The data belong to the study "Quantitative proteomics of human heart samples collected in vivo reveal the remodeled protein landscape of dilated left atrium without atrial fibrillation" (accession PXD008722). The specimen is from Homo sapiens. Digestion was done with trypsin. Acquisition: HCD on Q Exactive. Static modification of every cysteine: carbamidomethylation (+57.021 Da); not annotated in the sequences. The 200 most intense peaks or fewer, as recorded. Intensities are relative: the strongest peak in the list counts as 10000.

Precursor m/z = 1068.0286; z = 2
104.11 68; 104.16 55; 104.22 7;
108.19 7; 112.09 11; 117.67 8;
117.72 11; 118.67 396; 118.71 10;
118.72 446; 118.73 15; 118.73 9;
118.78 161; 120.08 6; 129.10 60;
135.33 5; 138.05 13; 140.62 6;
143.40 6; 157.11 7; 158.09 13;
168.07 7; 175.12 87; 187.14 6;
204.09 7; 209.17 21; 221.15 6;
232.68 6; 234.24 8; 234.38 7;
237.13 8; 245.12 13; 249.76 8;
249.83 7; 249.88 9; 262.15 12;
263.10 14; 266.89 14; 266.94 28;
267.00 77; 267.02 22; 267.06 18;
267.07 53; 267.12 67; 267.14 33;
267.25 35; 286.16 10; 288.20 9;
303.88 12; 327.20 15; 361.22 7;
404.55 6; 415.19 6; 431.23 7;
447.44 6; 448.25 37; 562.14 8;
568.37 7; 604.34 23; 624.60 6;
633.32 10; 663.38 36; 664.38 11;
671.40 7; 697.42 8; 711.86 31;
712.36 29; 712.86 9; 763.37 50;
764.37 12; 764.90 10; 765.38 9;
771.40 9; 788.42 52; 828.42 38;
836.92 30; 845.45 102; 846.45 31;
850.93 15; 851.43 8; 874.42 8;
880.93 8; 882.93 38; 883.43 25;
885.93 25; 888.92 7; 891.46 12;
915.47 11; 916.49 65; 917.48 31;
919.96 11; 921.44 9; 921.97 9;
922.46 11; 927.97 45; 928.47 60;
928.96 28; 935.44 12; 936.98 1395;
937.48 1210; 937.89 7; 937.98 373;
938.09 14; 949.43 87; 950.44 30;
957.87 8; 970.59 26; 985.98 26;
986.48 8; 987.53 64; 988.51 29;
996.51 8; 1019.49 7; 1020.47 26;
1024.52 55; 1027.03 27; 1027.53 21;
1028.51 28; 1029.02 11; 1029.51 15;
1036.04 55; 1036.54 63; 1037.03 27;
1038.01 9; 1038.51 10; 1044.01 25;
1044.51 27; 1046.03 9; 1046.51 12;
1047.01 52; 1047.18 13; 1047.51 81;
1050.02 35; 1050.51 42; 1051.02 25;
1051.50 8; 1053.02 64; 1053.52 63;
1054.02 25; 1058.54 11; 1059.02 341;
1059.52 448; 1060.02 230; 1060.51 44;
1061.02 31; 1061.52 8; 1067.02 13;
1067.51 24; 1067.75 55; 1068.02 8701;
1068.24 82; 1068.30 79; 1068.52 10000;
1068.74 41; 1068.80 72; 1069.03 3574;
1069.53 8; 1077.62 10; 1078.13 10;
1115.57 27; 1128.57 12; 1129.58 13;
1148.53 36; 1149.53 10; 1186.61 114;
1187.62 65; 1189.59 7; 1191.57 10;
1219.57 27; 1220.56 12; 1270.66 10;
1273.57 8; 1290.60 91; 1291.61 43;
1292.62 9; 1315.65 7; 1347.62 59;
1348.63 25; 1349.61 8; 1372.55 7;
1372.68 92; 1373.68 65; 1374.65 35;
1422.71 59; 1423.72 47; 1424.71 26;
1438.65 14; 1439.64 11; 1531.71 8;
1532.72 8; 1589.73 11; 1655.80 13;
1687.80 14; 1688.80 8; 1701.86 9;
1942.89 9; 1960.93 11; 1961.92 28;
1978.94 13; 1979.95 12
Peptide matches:
1. FDLSGSRGEAQAAGPSGVSVSR: 99%
Modifications: none; Chemical formula: C88H143N29O33; Explained intensity: 88%; Bonds covered: 16 of 21; Protein match: Kelch repeat and BTB domain-containing protein 11 (KBTBD11, O94819); Position in protein: 505-526; Protein's organism: Homo sapiens; Measured neutral mass: 2134.043 Da
Peak identities:
* 175.12 = y1+
* 262.15 = y2+
* 361.22 = y3+
* 448.25 = y4+
* 604.34 = y6+
* 788.42 = y8+
* 845.45 = y9+
* 916.49 = y10+
* 987.53 = y11+
* 1115.57 = y12+
* 1186.61 = y13+
* 1315.65 = y14+
* 1372.68 = y15+
* 764.90 = y16++
* 836.92 = y18++
* 936.98 = y20++
* 263.10 = b2+
* 763.37 = b7+
* 949.43 = b9+
* 1020.47 = b10+
* 1148.53 = b11+
* 1219.57 = b12+
* 1290.60 = b13+
* 1347.62 = b14+
* 1531.71 = b16+
* 1687.80 = b18+
* 1960.93 = b21+
* 157.11 = y1-H2O+
* 158.09 = y1-NH3+
* 245.12 = y2-NH3+
* 431.23 = y4-NH3+
* 771.40 = y8-NH3+
* 828.42 = y9-NH3+
* 1655.80 = y18-NH3+
* 927.97 = y20-H2O++
* 928.47 = y20-NH3++
* 985.98 = y21-NH3++
* 1273.57 = b13-NH3+
* 921.44 = a9+
* 1191.57 = a12+
* 1059.02 = parent-H2O++
* 1068.02 = parent++
* 112.09 = imm. R-NH3
* 120.08 = imm. F
* 764.37 = b7+ isotope
* 846.45 = y9+ isotope
* 937.48 = y20++ isotope
* 937.98 = y20++ 2nd isotope
* 950.44 = b9+ isotope
* 986.48 = y21-NH3++ isotope
* 1059.52 = parent-H2O++ isotope
* 1060.02 = parent-H2O++ 2nd isotope
* 1068.52 = parent++ isotope
* 1069.03 = parent++ 2nd isotope
* 1069.53 = parent++ 3rd isotope
* 1149.53 = b11+ isotope
* 1187.62 = y13+ isotope
* 1220.56 = b12+ isotope
* 1291.61 = b13+ isotope
* 1292.62 = b13+ 2nd isotope
* 1348.63 = b14+ isotope
* 1373.68 = y15+ isotope
* 1532.72 = b16+ isotope
* 1688.80 = b18+ isotope